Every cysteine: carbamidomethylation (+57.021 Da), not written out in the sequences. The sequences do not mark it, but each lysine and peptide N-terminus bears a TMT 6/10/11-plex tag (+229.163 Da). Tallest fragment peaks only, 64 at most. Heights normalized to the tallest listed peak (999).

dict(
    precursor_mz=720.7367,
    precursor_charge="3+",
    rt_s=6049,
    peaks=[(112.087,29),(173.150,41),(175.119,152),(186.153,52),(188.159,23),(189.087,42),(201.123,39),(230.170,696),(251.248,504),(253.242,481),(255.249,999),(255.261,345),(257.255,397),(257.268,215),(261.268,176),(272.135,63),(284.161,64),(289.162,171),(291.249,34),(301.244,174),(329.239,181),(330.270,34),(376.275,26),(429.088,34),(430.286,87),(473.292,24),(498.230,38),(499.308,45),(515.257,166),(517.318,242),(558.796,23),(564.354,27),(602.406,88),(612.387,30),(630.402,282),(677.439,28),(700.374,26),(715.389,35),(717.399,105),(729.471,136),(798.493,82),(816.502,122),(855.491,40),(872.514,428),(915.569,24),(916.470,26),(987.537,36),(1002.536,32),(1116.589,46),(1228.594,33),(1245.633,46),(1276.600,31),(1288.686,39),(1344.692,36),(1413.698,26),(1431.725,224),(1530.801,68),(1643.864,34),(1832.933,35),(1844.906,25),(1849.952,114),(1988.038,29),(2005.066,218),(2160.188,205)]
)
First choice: VTSLVSVEEDKPENR (prob. 0.99)
Formula: C87[13C]8H160N22[15N]2O32
Calculated mass: 2159.1840 Da
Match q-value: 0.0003
Peaks accounted for: 175.119 y1 +R; 289.162 y2 +N; 515.257 y4 +PE; 872.514 y5 +K; 987.537 y6 +D; 1116.589 y7 +E; 558.796 y7(2+); 1245.633 y8 +E; 1344.692 y9 +V; 1431.725 y10 +S; 1530.801 y11 +V; 329.239 b1 +V; 430.286 b2 +T; 517.318 b3 +S; 630.402 b4 +L; 729.471 b5 +V; 816.502 b6 +S; 915.569 b7 +V; 1288.686 b10 +EED; 272.135 y2-NH3; 498.230 y4-NH3; 855.491 y5-NH3; 1228.594 y8-NH3; 499.308 b3-H2O; 612.387 b4-H2O; 798.493 b6-H2O; 301.244 a1; 602.406 a4; 2160.188 prec; 112.087 immonium R-NH3; 230.170 tag ion

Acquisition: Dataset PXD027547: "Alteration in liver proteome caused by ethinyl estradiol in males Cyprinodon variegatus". The sample derives from Cyprinodon variegatus. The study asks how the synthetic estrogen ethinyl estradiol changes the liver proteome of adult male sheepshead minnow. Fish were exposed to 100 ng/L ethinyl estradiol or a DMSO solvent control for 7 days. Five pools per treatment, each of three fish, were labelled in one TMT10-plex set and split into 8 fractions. The sample: run type: fraction series; material: liver; sex: male; TMT mix: 5 ethinyl estradiol 100 ng/L pools and 5 solvent control (DMSO) pools; time: 7 days exposure. Protease for the digest: trypsin. Instrument used: LTQ Orbitrap Elite.